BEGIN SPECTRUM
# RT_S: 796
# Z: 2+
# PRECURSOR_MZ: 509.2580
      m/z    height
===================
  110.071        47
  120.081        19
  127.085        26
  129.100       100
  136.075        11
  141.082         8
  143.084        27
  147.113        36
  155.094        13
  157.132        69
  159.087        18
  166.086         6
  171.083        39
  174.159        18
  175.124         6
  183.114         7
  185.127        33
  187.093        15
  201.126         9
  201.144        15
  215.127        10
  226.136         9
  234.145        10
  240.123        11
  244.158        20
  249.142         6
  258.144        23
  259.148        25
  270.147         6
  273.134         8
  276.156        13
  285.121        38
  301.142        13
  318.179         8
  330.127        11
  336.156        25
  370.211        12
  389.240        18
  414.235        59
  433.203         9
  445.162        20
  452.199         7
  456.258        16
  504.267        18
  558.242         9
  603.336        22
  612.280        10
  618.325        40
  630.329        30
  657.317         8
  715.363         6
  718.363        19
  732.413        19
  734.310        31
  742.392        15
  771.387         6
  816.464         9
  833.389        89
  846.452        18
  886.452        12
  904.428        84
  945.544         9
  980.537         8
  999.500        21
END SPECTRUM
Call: LADDVDLEK (99%)
Modifications: none | Calculated monoisotopic mass: 1016.5026 Da | Matched intensity: 31% | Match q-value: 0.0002 | Observed mass: 1016.501 Da | Residues the ladder does not order: none
Assigned peaks:
147.113 y1
157.132 a2
185.127 b2
258.144 y2-H2O
276.156 y2
330.127 internal DDV
389.240 y3
504.267 y4
603.336 y5
718.363 y6
833.389 y7
904.428 y8

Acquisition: Proteins were digested with trypsin.